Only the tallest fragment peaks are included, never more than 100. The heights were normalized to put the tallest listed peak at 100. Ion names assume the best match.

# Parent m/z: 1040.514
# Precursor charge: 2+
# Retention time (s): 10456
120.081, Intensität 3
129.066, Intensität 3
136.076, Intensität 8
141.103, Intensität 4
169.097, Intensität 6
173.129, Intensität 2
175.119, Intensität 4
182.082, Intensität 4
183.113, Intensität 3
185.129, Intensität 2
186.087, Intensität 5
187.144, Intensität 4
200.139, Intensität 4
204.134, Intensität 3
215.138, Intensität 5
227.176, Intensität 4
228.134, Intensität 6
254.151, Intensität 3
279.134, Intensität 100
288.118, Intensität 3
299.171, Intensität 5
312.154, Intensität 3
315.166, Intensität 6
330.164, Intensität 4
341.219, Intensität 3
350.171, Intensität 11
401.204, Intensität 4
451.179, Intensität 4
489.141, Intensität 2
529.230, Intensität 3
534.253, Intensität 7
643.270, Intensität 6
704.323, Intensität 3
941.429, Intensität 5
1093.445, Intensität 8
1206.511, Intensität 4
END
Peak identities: y2 279.13, y3 350.17, b10 1093.45, Imm-Y 136.08, internal-AP 169.10, internal-NI 228.13, internal-ANI 299.17, internal-AN 186.09, b2 215.14, internal-NI-CO 200.14, b11 1206.51, internal-LL 227.18, internal-AP-CO 141.10, a2 187.14, b4 401.20, b3 330.16, y1 182.08, internal-TDAY 451.18, internal-NLL 341.22, internal-TDA 288.12, b3-H2O 312.15, internal-IA 185.13
Candidate peptides: {"ITDAYNDDANIANLLLAPY": "90%"}
Mods: none
Elemental formula: C93H142N22O32
Calculated mass: 2079.0161 Da
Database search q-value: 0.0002
Neutral mass: 2079.013 Da
Stretches of unproven order: I1-T2, Y5-N10, A12-L16

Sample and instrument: Species listed for the study: Candida albicans and Proteus mirabilis HI4320. The sample: strain: HI4320; medium: KBM cell culture medium; treatment: none (unconditioned medium); time: 5 h. Proteins were subjected to digestion with trypsin. Measured on Q Exactive HF.